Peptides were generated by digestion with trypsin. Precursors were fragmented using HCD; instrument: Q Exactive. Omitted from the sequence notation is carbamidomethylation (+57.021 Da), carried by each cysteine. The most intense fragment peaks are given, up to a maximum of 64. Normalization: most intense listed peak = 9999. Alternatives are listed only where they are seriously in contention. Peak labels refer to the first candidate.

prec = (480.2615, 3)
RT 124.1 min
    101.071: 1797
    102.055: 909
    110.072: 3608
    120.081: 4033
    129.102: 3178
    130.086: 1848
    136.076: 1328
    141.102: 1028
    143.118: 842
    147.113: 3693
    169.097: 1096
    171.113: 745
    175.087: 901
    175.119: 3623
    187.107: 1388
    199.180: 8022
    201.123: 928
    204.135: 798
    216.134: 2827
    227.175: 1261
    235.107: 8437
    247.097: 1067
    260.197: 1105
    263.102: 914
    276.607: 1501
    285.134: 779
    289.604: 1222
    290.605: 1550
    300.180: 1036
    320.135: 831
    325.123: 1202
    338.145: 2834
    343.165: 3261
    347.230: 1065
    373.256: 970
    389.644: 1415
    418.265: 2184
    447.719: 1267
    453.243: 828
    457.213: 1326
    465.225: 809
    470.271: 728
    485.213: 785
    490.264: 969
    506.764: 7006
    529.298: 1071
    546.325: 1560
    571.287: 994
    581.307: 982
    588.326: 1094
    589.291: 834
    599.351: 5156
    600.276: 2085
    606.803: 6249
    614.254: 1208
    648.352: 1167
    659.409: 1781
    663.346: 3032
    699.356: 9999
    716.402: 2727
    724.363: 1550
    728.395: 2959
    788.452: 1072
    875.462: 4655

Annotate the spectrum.
102.055 = imm. E | 110.072 = imm. H | 120.081 = imm. F | 175.119 = y1 | 199.180 = a2 | 227.175 = b2 | 300.180 = y5^2+ | 320.135 = int AEH-18 | 338.145 = int AEH | 373.256 = y3 | 485.213 = int AEHF | 506.764 = y8^2+ | 571.287 = y9^2+ | 599.351 = y5 | 606.803 = y10^2+ | 663.346 = y11^2+ | 728.395 = y6 | 875.462 = y7

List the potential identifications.
LIAEHFEPEVVR (confident, 99%)